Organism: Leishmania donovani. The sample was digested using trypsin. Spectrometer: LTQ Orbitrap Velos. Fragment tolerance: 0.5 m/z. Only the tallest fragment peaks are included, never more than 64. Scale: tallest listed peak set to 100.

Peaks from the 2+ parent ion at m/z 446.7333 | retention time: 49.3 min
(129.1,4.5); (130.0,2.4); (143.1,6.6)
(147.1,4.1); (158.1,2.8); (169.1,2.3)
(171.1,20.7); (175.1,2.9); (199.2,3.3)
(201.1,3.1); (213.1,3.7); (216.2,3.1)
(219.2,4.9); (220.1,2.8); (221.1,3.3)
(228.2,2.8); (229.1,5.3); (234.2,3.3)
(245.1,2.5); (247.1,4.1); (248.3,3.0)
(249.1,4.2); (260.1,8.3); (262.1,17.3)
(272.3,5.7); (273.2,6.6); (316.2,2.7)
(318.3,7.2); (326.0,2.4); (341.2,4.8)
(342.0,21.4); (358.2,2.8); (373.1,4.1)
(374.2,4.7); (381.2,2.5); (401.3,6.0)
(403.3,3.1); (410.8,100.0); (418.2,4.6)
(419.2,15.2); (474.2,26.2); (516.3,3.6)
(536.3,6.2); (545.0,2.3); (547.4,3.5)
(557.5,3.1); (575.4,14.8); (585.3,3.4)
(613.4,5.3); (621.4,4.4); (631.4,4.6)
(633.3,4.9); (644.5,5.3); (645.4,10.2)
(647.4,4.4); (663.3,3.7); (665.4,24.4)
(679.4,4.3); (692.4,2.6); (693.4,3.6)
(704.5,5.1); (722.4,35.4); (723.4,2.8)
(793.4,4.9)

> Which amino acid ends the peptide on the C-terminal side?
R, arginine.

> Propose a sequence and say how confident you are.
VAFTPDSR [very strong]

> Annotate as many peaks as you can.
| m/z | ion |
|---|---|
| 143.1 | a2 |
| 158.1 | y1-NH3 |
| 171.1 | b2 |
| 175.1 | y1 |
| 245.1 | y2-NH3 |
| 262.1 | y2 |
| 318.3 | b3 |
| 401.3 | b4-H2O |
| 419.2 | b4 |
| 474.2 | y4 |
| 516.3 | b5 |
| 575.4 | y5 |
| 613.4 | b6-H2O |
| 631.4 | b6 |
| 722.4 | y6 |
| 723.4 | y6 iso1 |
| 793.4 | y7 |

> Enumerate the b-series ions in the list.
b2, b3, b4, b5 and b6.